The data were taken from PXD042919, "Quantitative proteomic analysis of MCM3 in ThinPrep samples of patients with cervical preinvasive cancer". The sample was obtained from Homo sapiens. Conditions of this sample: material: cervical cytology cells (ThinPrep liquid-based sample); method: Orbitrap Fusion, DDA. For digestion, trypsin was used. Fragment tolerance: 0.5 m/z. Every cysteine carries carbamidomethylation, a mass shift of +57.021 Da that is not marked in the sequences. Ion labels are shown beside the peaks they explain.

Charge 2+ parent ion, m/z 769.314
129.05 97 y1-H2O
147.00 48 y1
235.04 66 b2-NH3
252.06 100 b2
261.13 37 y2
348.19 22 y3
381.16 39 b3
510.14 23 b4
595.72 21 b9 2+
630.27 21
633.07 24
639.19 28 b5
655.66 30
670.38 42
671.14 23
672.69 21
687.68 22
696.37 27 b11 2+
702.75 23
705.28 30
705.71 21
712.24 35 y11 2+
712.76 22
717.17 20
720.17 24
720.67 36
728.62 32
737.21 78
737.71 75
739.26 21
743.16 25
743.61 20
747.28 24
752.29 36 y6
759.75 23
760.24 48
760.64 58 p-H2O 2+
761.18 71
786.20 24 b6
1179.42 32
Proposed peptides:
- NHEEEM[Oxidation]KEFSNQ, 99%
Modifications: oxidation on M6
Chemical formula: C62H92N18O26S
Calculated monoisotopic mass: 1536.6151 Da
Bonds covered: 9 of 11
Protein's organism: Homo sapiens
Measured neutral mass: 1536.613 Da
Termini: one end was not made by the enzyme